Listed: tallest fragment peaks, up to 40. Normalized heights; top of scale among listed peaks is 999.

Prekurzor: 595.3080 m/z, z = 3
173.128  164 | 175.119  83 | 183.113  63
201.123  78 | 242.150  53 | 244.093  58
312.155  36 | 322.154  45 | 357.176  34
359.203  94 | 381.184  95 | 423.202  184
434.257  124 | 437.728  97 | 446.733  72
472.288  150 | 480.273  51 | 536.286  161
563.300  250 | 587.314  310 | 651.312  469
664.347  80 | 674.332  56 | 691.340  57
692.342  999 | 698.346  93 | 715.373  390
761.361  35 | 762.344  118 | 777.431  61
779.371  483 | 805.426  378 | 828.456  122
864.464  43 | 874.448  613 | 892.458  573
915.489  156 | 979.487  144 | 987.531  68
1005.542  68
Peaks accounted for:
b3 692.342
b5-H2O 874.448
b5 892.458
y6 779.371
y5 651.312
y6-CH4SO 715.373
b4 805.426
y5-CH4SO 587.314
b2 563.300
y3 423.202
LS-CO internal 173.128
y4 536.286
y8-CH4SO 915.489
y4-CH4SO 472.288
y8 979.487
b1 434.257
y7-CH4SO 828.456
y6-NH3 762.344
y7-H2O²⁺ 437.728
y6-H2O²⁺ 381.184
y3-CH4SO 359.203
y1 175.119
a3 664.347
LS internal 201.123
y7²⁺ 446.733
b6 1005.542
b6-H2O 987.531
LS-H2O internal 183.113
a4 777.431
QD internal 244.093
b3-H2O 674.332
LQ internal 242.150
y2 322.154
a5 864.464
y6-H2O 761.361
LQD internal 357.176
Sequence: [TMTpro]-EEELSLQDITM[Oxidation]R
Estimated probability: 99%
Modifications: a TMTpro tag on the N-terminus and oxidation on M11; Formula: C68[13C]7H127N17[15N]2O28S; Calculated monoisotopic mass: 1782.8994 Da; Precursor error: +1.5 ppm; Protein: Actin-binding protein WASF1 (Wasf1, Q8R5H6); Order taken from the database: none

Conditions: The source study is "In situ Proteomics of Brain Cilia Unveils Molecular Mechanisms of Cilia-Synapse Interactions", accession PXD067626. The sample was sourced from Mus musculus. Sample details: extract: streptavidin-enriched biotinylated proteins; fraction: fraction 3. Protein cleavage by trypsin. MS/MS fragmentation: HCD.